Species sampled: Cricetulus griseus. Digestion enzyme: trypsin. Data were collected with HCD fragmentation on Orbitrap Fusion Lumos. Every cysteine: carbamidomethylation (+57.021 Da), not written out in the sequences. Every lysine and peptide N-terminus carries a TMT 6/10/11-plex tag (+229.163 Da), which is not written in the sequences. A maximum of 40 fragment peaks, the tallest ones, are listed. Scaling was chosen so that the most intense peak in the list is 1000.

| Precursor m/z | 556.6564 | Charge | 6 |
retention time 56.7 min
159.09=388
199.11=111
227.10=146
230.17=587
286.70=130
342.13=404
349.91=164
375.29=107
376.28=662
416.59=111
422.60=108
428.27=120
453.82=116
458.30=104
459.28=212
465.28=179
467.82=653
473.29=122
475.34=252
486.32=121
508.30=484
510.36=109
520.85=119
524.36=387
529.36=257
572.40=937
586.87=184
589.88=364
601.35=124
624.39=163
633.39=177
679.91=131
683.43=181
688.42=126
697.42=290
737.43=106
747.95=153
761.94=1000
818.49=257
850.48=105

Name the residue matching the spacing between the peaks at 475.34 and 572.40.
With a residue mass of 97.05, proline (P) matches the gap of 97.06.

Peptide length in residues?
A total of 20 residues.

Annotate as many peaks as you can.
imm(W)	159.09
int. PE-CO	199.11
int. PE	227.10
tag ion	230.17
y3^2	286.70
int. PED	342.13
b5^3	349.91
y1	376.28
b7^3	422.60
b8^3	465.28
b4^2	467.82
int. DK	473.29
y2	475.34
int. KQ	486.32
b9^3	508.30
y5-NH3^2	520.85
b5^2	524.36
y5^2	529.36
y3	572.40
y6^2	586.87
b6^2	589.88
int. DKQ	601.35
b7-H2O^2	624.39
b7^2	633.39
y7^2	679.91
y4-NH3	683.43
b8-H2O^2	688.42
b8^2	697.42
y8^2	737.43
b9^2	761.94
b10^2	818.49
y10^2	850.48

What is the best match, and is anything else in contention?
IKPHLMSQELPEDWDKQPVK
Posterior probability: 99%

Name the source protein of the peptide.
Protein disulfide-isomerase (P4HB, Q8R4U2), residues 353 to 372 (shared; other genes: 3).

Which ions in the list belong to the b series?
b4, b5, b6, b7, b8, b9 and b10.